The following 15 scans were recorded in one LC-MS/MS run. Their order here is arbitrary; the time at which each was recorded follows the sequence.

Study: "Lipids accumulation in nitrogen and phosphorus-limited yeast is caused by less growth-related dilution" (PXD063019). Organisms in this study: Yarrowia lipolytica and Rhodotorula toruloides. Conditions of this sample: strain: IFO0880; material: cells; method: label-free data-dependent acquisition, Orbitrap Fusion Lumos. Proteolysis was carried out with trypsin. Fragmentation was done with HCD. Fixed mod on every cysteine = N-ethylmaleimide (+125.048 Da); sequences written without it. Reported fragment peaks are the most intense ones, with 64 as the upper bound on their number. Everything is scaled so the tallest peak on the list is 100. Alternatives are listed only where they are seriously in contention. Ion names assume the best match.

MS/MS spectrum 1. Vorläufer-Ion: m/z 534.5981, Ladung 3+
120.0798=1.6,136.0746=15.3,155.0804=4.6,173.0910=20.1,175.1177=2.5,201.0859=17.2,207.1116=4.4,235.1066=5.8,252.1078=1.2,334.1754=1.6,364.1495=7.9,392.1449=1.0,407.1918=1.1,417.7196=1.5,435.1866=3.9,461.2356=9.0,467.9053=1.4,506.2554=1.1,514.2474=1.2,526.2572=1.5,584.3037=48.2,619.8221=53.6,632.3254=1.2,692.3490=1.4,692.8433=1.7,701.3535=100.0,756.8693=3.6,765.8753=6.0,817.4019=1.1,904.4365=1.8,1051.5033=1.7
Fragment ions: y12^2 at 701.3535, y11^2 at 619.8221, y10^2 at 584.3037, a2 at 173.0910, b2 at 201.0859, immonium Y at 136.0746, y8^2 at 461.2356, b3 at 364.1495, y13^2 at 765.8753, YA internal at 235.1066, YA-CO internal at 207.1116, b4 at 435.1866, y13-H2O^2 at 756.8693, y1 at 175.1177, y8-NH3 at 904.4365, y9-NH3 at 1051.5033, y12-NH3^2 at 692.8433, immonium F at 120.0798, YAV internal at 334.1754, y7^2 at 417.7196, y9-NH3^2 at 526.2572, y12-H2O^2 at 692.3490, y12^3 at 467.9053, y5-NH3 at 632.3254, y7-NH3 at 817.4019, a4 at 407.1918
Possible peptides:
1. AEYAVFSNAGNFRR (0.99)
RT (min): 48.5

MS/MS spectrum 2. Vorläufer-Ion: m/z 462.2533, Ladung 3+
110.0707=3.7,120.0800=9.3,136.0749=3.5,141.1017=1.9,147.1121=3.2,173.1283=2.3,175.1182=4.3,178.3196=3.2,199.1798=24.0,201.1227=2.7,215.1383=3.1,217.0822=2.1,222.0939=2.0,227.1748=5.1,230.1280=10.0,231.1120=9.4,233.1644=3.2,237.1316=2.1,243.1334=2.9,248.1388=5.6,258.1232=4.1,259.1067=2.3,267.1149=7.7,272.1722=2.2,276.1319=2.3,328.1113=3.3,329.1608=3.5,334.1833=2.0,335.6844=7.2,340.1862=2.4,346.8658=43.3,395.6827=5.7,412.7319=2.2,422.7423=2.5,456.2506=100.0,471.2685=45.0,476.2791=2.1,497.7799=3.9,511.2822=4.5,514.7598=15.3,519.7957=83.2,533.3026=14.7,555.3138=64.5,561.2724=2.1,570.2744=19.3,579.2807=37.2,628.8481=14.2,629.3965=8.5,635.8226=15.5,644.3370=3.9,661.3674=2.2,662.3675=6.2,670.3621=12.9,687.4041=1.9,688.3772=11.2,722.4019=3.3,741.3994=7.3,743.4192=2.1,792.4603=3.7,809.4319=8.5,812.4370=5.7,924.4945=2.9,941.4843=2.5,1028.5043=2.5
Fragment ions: precursor-H2O^3 at 456.2506, y9^2 at 519.7957, y10^2 at 555.3138, y8^2 at 471.2685, y9^3 at 346.8658, y11^2 at 628.8481, y6-H2O at 670.3621, y6 at 688.3772, immonium F at 120.0800, y6-H2O^2 at 335.6844, a2 at 248.1388, y9-NH3^2 at 511.2822, y1 at 175.1182, b2-H2O at 258.1232, b3-H2O at 329.1608, y7^2 at 422.7423, b6-H2O^2 at 340.1862, b2 at 276.1319, b2-NH3 at 259.1067, y2 at 272.1722
Possible peptides:
1. QFAPPRPAFTPR (0.99)
RT (min): 46.8

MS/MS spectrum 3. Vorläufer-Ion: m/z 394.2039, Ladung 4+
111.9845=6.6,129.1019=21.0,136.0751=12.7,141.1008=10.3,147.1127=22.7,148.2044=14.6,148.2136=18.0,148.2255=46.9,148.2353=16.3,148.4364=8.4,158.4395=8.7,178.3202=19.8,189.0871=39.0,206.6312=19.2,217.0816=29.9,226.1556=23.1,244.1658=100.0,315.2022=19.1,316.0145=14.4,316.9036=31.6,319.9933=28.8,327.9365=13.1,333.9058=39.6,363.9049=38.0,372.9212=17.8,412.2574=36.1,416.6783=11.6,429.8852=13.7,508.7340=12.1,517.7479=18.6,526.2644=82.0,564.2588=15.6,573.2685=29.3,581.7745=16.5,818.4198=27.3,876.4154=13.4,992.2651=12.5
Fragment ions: y2 at 244.1658, a2 at 189.0871, y4 at 412.2574, b2 at 217.0816, b10-NH3^2 at 573.2685, y2-H2O at 226.1556, y1 at 147.1127, y1-H2O at 129.1019, y4^2 at 206.6312, y3 at 315.2022, b9^2 at 517.7479, b10^2 at 581.7745, b7 at 876.4154, immonium Y at 136.0751
Possible peptides:
1. SEYRKPDSAQPAPK (0.99)
RT (min): 13.6

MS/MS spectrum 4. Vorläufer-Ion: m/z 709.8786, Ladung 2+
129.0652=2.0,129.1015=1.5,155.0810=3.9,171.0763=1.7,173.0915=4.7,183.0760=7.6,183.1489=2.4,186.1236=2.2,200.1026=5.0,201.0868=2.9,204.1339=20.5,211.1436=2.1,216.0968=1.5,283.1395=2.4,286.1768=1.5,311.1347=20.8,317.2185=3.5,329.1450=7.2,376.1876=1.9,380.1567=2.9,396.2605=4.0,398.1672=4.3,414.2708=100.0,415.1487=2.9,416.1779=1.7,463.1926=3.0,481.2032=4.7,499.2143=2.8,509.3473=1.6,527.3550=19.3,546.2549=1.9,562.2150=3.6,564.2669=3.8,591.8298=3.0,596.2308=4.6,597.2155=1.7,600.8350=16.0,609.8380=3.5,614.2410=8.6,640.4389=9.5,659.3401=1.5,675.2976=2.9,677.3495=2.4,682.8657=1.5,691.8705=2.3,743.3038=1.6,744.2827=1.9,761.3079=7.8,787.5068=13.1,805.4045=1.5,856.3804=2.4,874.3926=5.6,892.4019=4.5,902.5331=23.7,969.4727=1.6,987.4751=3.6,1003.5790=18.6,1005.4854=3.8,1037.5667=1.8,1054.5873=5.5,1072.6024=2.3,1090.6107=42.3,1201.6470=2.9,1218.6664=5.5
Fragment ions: y4 at 414.2708, y10 at 1090.6107, y8 at 902.5331, b3-H2O at 311.1347, y2 at 204.1339, y5 at 527.3550, y9 at 1003.5790, y11-H2O^2 at 600.8350, y7 at 787.5068, y6 at 640.4389, b6-H2O at 614.2410, b7-H2O at 761.3079, b2-H2O at 183.0760, b3 at 329.1450, b8-H2O at 874.3926, y11 at 1218.6664, AQ internal at 200.1026, a2 at 173.0915, b8 at 892.4019, b4-H2O at 398.1672, y4-H2O at 396.2605, b9 at 1005.4854, b9-H2O at 987.4751, y11^2 at 609.8380, y3 at 317.2185, b2 at 201.0868, y11-NH3 at 1201.6470, b5-H2O at 499.2143, LP-CO internal at 183.1489, y10-H2O at 1072.6024, y2-H2O at 186.1236, LP internal at 211.1436, DFL internal at 376.1876, b4 at 416.1779, QS internal at 216.0968, y1-H2O at 129.1015
Possible peptides:
1. EAQSTDFLLPIGK (0.99)
RT (min): 74.5

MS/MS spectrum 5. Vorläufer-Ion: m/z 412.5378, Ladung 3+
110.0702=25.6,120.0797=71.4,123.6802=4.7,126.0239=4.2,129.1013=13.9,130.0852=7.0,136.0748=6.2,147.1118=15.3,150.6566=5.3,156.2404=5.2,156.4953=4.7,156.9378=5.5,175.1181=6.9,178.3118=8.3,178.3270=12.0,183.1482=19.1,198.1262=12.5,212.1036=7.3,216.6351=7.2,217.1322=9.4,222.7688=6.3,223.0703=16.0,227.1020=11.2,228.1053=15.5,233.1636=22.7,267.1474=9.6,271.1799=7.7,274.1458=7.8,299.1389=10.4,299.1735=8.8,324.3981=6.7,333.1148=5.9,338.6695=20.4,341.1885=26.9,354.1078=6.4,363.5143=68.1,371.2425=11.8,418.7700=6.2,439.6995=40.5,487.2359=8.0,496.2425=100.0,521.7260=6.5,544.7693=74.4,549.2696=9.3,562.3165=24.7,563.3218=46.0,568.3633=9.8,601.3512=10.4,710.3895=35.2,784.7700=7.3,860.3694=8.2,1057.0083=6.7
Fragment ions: y8^2 at 496.2425, y9^2 at 544.7693, immonium F at 120.0797, y9^3 at 363.5143, y7^2 at 439.6995, y5^2 at 338.6695, a2 at 217.1322, y7-H2O at 860.3694, y8-H2O^2 at 487.2359, y4^2 at 274.1458, y3^2 at 216.6351, y1 at 175.1181
Possible peptides:
1. FPLSDEDRTR (0.99)
RT (min): 32.1

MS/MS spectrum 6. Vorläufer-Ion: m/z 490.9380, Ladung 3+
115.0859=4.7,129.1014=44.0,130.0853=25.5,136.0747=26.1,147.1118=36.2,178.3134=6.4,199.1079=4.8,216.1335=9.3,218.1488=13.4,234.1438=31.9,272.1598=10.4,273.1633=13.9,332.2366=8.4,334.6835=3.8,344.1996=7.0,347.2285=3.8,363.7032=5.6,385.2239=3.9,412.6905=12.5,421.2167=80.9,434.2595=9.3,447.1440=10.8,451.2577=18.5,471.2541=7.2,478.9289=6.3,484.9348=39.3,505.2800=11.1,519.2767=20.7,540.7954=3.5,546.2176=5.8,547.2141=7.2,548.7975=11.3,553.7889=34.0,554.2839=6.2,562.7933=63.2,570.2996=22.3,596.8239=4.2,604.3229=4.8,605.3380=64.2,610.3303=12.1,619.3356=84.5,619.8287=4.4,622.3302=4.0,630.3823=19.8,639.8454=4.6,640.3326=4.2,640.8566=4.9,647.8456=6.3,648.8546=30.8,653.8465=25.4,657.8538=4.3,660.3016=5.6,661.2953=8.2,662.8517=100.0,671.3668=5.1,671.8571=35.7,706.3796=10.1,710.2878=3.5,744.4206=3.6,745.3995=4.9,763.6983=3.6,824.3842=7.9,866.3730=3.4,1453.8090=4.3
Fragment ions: b12^2 at 662.8517, b11^2 at 619.3356, b7^2 at 421.2167, b10^2 at 562.7933, y1-H2O at 129.1014, precursor-H2O^3 at 484.9348, y1 at 147.1118, b10-H2O^2 at 553.7889, y2 at 234.1438, y1-NH3 at 130.0853, b12-H2O^2 at 653.8465, b5 at 570.2996, b9^2 at 519.2767, y6 at 630.3823, y8^2 at 451.2577, b11-H2O^2 at 610.3303, y4 at 434.2595, y2-H2O at 216.1335, b10-NH3^2 at 554.2839, b6^2 at 363.7032, y12^2 at 657.8538, y11^2 at 622.3302, y3 at 347.2285
Possible peptides:
1. RANLDRDPVSLSK (0.99)
RT (min): 29.6

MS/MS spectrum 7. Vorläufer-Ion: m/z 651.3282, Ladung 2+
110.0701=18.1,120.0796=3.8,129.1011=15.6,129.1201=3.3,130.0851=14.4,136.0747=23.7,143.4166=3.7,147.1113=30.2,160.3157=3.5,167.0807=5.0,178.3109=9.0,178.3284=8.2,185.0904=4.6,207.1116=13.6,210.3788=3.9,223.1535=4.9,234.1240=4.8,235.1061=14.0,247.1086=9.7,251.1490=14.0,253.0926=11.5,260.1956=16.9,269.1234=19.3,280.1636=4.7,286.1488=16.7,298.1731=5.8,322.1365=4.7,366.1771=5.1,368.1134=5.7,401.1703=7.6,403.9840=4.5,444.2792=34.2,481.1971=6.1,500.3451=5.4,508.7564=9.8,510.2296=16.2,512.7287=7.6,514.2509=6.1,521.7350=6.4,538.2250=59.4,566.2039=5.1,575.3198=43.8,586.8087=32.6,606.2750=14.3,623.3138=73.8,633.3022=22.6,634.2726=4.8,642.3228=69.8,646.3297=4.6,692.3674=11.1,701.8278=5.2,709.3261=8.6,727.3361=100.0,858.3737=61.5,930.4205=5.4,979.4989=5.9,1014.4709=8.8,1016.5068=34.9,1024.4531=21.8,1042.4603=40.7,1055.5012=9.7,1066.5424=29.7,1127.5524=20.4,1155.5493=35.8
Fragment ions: b7 at 727.3361, precursor-H2O^2 at 642.3228, b8 at 858.3737, y5 at 575.3198, b10 at 1042.4603, b11 at 1155.5493, y10 at 1016.5068, y4 at 444.2792, y11^2 at 586.8087, y1 at 147.1113, b10-H2O at 1024.4531, a11 at 1127.5524, b2-NH3 at 269.1234, y2 at 260.1956, b2 at 286.1488, y1-H2O at 129.1011, y1-NH3 at 130.0851, y10^2 at 508.7564, a10 at 1014.4709, b7-H2O at 709.3261, b10-H2O^2 at 512.7287, b10^2 at 521.7350, PSL internal at 298.1731, b3-NH3 at 366.1771, PS-H2O internal at 167.0807, PSL-H2O internal at 280.1636, PS internal at 185.0904
Possible peptides:
1. ERPTGADMPSLK (0.99)
RT (min): 34.8

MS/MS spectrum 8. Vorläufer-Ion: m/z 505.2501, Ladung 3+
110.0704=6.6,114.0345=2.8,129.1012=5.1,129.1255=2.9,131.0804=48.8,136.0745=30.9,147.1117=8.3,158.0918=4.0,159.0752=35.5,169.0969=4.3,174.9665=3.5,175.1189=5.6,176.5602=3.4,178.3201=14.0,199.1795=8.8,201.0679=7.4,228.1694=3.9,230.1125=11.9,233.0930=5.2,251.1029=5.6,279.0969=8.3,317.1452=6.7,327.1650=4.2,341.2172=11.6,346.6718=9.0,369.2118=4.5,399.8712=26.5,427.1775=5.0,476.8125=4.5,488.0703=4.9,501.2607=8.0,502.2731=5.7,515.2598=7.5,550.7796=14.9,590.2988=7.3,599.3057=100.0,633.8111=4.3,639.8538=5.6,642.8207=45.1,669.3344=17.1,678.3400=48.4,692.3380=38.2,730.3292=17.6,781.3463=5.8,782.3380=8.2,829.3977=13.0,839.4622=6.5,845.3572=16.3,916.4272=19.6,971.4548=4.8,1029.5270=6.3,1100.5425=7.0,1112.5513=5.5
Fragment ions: y10^2 at 599.3057, a2 at 131.0804, y12^2 at 678.3400, y11^2 at 642.8207, y5 at 692.3380, b2 at 159.0752, immonium Y at 136.0745, y7 at 916.4272, y12-H2O^2 at 669.3344, y9^2 at 550.7796, y6 at 829.3977, b3 at 230.1125, y5^2 at 346.6718, y8^2 at 515.2598, y10-H2O^2 at 590.2988, y9 at 1100.5425, b4 at 317.1452, immonium H at 110.0704, y1 at 175.1189, SPAL internal at 369.2118, y11-H2O^2 at 633.8111, PA internal at 169.0969, AASP internal at 327.1650, y1-NH3 at 158.0918
Possible peptides:
1. SAASPALSHPQYER (0.99)
RT (min): 26.9

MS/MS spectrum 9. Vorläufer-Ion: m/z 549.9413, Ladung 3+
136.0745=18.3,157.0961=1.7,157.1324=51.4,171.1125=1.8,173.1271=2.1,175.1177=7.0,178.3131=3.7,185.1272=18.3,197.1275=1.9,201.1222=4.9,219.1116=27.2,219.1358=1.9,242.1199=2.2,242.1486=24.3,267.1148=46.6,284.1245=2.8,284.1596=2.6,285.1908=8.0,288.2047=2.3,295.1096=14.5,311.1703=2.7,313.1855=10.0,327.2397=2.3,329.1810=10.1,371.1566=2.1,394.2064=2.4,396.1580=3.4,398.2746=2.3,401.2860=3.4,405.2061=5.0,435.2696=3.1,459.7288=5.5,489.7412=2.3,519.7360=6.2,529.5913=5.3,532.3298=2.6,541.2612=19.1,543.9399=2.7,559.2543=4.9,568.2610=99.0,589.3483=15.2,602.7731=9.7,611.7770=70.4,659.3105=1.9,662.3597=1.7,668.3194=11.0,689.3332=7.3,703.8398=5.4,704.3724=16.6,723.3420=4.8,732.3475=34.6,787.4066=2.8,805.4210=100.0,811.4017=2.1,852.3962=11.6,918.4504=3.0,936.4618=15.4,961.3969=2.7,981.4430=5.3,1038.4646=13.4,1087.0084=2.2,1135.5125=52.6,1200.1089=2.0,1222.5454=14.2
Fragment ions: y9^2 at 568.2610, y10^2 at 611.7770, y9 at 1135.5125, a2 at 157.1324, y13^2 at 732.3475, b3 at 242.1486, b2 at 185.1272, immonium Y at 136.0745, y10 at 1222.5454, y8 at 1038.4646, y6 at 852.3962, y11^2 at 668.3194, GAIS internal at 329.1810, b4 at 313.1855, y10-H2O^2 at 602.7731, a4 at 285.1908, y5 at 689.3332, y1 at 175.1177, y8^2 at 519.7360, y12^2 at 703.8398, y7 at 981.4430, y3 at 405.2061, IS internal at 201.1222, y9-H2O^2 at 559.2543, y13-H2O^2 at 723.3420, PGE internal at 284.1245, precursor-H2O^3 at 543.9399, SPGE internal at 371.1566, IS-CO internal at 173.1271, y11-H2O^2 at 659.3105, LG internal at 171.1125
Possible peptides:
1. ALGAISPGEYFHTER (0.99)
RT (min): 57.7

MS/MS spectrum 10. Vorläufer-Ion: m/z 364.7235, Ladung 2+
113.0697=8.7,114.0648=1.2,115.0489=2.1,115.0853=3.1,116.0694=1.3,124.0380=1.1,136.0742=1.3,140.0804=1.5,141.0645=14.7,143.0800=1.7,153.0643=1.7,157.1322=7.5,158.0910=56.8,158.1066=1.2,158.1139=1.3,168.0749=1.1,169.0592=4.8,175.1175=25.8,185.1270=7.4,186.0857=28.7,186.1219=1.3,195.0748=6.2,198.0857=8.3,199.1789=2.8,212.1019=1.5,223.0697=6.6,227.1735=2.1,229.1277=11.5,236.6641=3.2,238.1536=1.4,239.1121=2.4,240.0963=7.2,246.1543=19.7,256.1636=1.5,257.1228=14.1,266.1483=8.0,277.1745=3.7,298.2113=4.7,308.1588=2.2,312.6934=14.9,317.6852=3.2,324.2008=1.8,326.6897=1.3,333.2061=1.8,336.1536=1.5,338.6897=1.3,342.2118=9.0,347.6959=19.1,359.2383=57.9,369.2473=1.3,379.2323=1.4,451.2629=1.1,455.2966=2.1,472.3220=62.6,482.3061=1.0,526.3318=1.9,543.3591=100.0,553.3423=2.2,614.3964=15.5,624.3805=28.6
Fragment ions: y5 at 543.3591, y4 at 472.3220, y3 at 359.2383, a2 at 158.0910, b2 at 186.0857, y1 at 175.1175, y2 at 246.1543, y6 at 614.3964, b3 at 257.1228, a3 at 229.1277, y3-NH3 at 342.2118, AI-CO internal at 157.1322, AI internal at 185.1270, b3-NH3 at 240.0963, b2-NH3 at 169.0592, AIL internal at 298.2113, y4^2 at 236.6641, AA-CO internal at 115.0853, IL-CO internal at 199.1789, b3-H2O at 239.1121, IL internal at 227.1735, y4-NH3 at 455.2966, y5-NH3 at 526.3318, AA internal at 143.0800, AAI internal at 256.1636, AAIL internal at 369.2473, b2-H2O at 168.0749
Possible peptides:
1. NAAILAR (0.99)
RT (min): 27.2

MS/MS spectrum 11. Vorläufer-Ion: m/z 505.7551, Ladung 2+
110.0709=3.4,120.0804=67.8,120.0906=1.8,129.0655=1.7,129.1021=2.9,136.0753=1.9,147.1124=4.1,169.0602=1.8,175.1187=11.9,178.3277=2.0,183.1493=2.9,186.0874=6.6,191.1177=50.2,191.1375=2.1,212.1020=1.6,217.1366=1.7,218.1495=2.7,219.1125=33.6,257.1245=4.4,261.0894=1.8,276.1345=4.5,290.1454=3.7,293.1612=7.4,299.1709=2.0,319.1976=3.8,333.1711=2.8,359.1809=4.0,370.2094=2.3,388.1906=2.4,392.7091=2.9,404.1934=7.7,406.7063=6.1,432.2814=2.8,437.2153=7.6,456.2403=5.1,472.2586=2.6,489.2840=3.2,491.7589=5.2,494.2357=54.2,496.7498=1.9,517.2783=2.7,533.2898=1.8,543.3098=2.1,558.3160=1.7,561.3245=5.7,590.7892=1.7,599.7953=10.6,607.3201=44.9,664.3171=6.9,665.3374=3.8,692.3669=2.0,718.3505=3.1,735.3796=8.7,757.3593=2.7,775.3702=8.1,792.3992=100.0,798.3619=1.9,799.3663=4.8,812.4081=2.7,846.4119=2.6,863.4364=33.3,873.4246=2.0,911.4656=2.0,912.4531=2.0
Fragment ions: y7 at 792.3992, immonium F at 120.0804, y4 at 494.2357, a2 at 191.1177, y5 at 607.3201, b2 at 219.1125, y8 at 863.4364, y1 at 175.1187, y6 at 735.3796, y7-NH3 at 775.3702, b4 at 404.1934, y3 at 437.2153, GQ internal at 186.0874, b3 at 276.1345, AGQ internal at 257.1245, y2 at 290.1454, a5 at 489.2840, y6-NH3 at 718.3505, b5 at 517.2783, y8-NH3 at 846.4119, y7-NH3^2 at 388.1906, AGQL internal at 370.2094, GQL internal at 299.1709, precursor-H2O^2 at 496.7498, AG internal at 129.0655
Possible peptides:
1. FAGQLGFDR (0.99)
RT (min): 48.0

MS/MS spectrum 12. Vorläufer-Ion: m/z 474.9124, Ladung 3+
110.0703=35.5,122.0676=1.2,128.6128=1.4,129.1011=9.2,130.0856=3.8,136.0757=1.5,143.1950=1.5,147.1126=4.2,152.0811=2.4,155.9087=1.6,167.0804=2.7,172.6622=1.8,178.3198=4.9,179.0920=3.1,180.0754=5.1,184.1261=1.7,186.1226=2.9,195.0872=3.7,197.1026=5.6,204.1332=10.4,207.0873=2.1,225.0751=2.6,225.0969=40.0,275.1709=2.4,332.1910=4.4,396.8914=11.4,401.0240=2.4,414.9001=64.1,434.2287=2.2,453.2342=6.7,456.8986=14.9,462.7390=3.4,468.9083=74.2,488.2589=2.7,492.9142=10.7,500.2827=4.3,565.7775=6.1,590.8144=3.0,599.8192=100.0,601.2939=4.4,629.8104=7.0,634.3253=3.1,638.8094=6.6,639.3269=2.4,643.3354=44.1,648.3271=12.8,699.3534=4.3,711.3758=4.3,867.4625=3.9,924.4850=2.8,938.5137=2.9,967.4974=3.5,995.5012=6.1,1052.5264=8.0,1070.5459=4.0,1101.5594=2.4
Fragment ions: y12^2 at 599.8192, precursor-H2O^3 at 468.9083, y13^2 at 643.3354, b2 at 225.0969, immonium H at 110.0703, y2 at 204.1332, y1-H2O at 129.1011, b13-H2O^2 at 629.8104, b13^2 at 638.8094, b11-H2O^2 at 565.7775, a2 at 197.1026, y4 at 332.1910, b12-H2O^2 at 601.2939, y8 at 711.3758, PYARPN internal at 699.3534, y6 at 500.2827, y1 at 147.1126, y1-NH3 at 130.0856, y13-H2O^2 at 634.3253, y2-H2O at 186.1226, y10 at 938.5137, PYAR internal at 488.2589, y3 at 275.1709, b2-H2O at 207.0873, immonium Y at 136.0757
Possible peptides:
1. HSPYARPNPAGAGK (0.99)
RT (min): 14.9

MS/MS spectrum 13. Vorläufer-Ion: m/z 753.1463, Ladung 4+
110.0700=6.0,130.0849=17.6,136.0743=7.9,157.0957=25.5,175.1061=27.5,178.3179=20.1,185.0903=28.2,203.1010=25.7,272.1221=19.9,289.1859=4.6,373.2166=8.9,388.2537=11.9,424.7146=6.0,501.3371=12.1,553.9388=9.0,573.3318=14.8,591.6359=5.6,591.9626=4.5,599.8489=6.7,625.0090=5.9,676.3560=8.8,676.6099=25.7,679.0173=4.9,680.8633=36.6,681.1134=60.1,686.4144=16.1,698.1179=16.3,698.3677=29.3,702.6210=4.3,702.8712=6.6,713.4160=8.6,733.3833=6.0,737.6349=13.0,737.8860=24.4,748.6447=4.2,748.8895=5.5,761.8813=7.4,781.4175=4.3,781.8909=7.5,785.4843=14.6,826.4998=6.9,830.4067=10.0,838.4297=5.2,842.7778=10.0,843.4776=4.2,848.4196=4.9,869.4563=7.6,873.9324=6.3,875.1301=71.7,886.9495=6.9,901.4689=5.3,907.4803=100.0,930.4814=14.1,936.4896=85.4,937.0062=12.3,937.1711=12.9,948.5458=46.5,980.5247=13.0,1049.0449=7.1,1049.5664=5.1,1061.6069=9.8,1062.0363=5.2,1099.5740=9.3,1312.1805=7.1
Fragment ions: y24^3 at 907.4803, y25^3 at 936.4896, y23^3 at 875.1301, y24^4 isotope at 681.1134, y8 at 948.5458, y24^4 at 680.8633, b2-H2O at 185.0903, a2 at 175.1061, b2 at 203.1010, b3-H2O at 272.1221, y6 at 686.4144, y5 at 573.3318, y7 at 785.4843, y17^2 at 980.5247, y16^2 at 937.0062, y22^3 at 842.7778, y19^2 at 1099.5740, y3 at 373.2166, immonium Y at 136.0743, y18^2 at 1049.0449, y23^2 at 1312.1805, y10^2 at 599.8489, y25^4 isotope at 702.8712, immonium H at 110.0700, y19^3 at 733.3833, y16^3 at 625.0090, precursor-NH3^4 at 748.8895, y25^4 at 702.6210, y13^2 at 781.4175, precursor-H2O^4 at 748.6447
Possible peptides:
1. TTSPPSQITHSPTLTFDHIYVLSLPTR (0.99)
RT (min): 80.5

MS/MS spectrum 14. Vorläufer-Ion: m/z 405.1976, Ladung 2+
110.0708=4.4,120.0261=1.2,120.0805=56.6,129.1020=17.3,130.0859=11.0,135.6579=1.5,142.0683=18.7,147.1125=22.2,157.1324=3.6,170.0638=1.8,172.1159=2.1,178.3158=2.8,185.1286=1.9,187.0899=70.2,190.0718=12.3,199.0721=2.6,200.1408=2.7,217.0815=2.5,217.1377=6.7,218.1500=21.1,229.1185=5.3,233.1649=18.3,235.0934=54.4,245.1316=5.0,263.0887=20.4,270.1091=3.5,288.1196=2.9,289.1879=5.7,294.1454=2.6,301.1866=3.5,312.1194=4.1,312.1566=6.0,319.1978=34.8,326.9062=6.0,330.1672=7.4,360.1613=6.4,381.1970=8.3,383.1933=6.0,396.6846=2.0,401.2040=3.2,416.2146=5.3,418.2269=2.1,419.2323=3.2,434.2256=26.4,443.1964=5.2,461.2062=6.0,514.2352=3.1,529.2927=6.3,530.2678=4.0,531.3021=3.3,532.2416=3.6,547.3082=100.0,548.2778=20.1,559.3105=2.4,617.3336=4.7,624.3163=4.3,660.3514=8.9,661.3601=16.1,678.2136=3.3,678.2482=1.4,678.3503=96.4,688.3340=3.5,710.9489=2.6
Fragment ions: y5 at 547.3082, y6 at 678.3503, a2 at 235.0934, y3 at 319.1978, y4 at 434.2256, y1 at 147.1125, y2 at 218.1500, b2 at 263.0887, y1-H2O at 129.1020, y1-NH3 at 130.0859, IDT internal at 330.1672, MI-CO internal at 217.1377, MID internal at 360.1613, IDT-H2O internal at 312.1566, MIDT internal at 461.2062, y4-H2O at 416.2146, ID internal at 229.1185, MI internal at 245.1316, DTA-H2O internal at 270.1091, y3-H2O at 301.1866, IDTA internal at 401.2040, DTA internal at 288.1196, y2-H2O at 200.1408, DT-H2O internal at 199.0721, DT internal at 217.0815, precursor-NH3^2 at 396.6846
Possible peptides:
1. MMIDTAK (0.99)
RT (min): 29.6

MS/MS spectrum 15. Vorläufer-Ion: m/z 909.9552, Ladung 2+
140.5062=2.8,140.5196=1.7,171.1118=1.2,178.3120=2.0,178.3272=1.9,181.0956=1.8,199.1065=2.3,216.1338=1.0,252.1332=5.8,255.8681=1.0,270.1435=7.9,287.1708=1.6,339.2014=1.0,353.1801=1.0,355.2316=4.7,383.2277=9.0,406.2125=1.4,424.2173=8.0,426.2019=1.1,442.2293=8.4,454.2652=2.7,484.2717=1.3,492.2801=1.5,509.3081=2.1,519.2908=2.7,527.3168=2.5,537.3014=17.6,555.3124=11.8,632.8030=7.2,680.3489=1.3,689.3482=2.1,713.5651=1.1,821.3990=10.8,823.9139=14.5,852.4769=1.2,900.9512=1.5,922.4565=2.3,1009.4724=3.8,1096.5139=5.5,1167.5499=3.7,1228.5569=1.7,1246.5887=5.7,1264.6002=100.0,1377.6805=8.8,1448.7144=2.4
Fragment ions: y14 at 1264.6002, b6-H2O at 537.3014, y18^2 at 823.9139, b6 at 555.3124, y9 at 821.3990, PTAL internal at 383.2277, y15 at 1377.6805, b5 at 442.2293, b5-H2O at 424.2173, b3 at 270.1435, y14^2 at 632.8030, b3-H2O at 252.1332, y14-H2O at 1246.5887, y12 at 1096.5139, y11 at 1009.4724, y13 at 1167.5499, a6 at 527.3168, y16 at 1448.7144, TP internal at 199.1065, y10 at 922.4565, y15^2 at 689.3482, TP-H2O internal at 181.0956, precursor-H2O^2 at 900.9512, y15-H2O^2 at 680.3489, TP-CO internal at 171.1118, b4-H2O at 353.1801
Possible peptides:
1. ATPTALPASSTPSGSSSATK (0.99)
RT (min): 33.8